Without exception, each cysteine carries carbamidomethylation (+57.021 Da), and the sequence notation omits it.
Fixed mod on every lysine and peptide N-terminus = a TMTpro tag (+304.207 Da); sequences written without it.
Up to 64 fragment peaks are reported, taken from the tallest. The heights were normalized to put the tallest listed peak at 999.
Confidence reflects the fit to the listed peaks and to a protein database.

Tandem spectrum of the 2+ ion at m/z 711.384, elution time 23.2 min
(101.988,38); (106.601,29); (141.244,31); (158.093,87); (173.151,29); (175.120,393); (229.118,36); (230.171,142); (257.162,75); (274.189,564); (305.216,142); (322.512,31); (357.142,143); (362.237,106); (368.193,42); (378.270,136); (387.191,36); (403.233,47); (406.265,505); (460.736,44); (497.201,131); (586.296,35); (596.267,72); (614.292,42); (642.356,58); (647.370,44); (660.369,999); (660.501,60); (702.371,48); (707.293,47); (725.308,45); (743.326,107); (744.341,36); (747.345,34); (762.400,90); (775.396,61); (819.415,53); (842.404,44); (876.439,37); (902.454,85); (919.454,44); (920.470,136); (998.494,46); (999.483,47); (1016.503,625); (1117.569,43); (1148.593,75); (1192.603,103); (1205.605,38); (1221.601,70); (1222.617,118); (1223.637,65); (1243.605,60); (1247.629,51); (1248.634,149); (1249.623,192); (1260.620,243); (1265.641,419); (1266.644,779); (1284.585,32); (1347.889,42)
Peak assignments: 175.120 y1 +R, 274.189 y2 +V, 403.233 y3 +E, 660.369 y6 +GTV, 775.396 y7 +D, 919.454 y9 +GS, 1016.503 y10 +P, 406.265 b1 +T, 647.370 b4 +PGS, 762.400 b5 +D, 819.415 b6 +G, 920.470 b7 +T, 1148.593 b9 +VE, 158.093 y1-17, 257.162 y2-17, 642.356 y6-18, 998.494 y10-18, 999.483 y10-17, 902.454 b7-18, 378.270 a1, 702.371 prec-18^2, 229.118 VE internal, 357.142 PGSD internal, 387.191 GTVE internal, 305.216 intact tag
Matches:
1. TPGSDGTVEVR, probability 99%
Monoisotopic mass: 1420.7483 Da | Matched intensity: 56% | Bond coverage: 9 of 10 | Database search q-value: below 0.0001 | Species: Mus musculus | Precursor neutral mass: 1420.753 Da | Order not shown by the fragments: G3-S4

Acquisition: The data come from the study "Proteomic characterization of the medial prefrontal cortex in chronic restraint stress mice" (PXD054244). The sample material stems from Mus musculus. Chronic restraint stress was used to model depression in mice, and proteins of the medial prefrontal cortex were compared between stressed and control mice by TMT-labelled quantitative proteomics. Differential proteins were analysed for functional enrichment, pointing to synaptic function, autophagy and Wnt2b/beta-catenin signalling. Sample details: material: medial prefrontal cortex. Digestion protease: trypsin. Instrument of acquisition: Orbitrap Fusion Lumos.